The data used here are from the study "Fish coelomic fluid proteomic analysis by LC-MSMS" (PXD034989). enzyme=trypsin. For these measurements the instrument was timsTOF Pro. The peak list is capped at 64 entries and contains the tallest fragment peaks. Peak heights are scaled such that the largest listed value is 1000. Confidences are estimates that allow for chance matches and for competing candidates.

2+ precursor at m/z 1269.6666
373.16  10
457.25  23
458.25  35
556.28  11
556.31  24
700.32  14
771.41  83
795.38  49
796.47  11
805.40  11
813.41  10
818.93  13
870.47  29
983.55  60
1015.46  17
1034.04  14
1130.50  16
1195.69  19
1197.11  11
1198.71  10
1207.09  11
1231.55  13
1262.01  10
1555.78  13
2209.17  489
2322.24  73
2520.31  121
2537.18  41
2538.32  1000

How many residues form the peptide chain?
It has 23 residues.

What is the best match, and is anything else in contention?
DTLPEGSIDSNTILVLVNTVYFK
P(correct): 99%

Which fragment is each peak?
457.25,y(3)
556.31,y(4)
771.41,y(6)
870.47,y(7)
983.55,y(8)
1195.69,y(10)
2209.17,y(20)
2322.24,y(21)
700.32,b(7)
813.41,b(8)
1015.46,b(10)
1555.78,b(15)
795.38,b(8)-H2O
2538.32,precursor

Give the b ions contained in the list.
b7, b8, b10 and b15.

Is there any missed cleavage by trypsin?
No, none.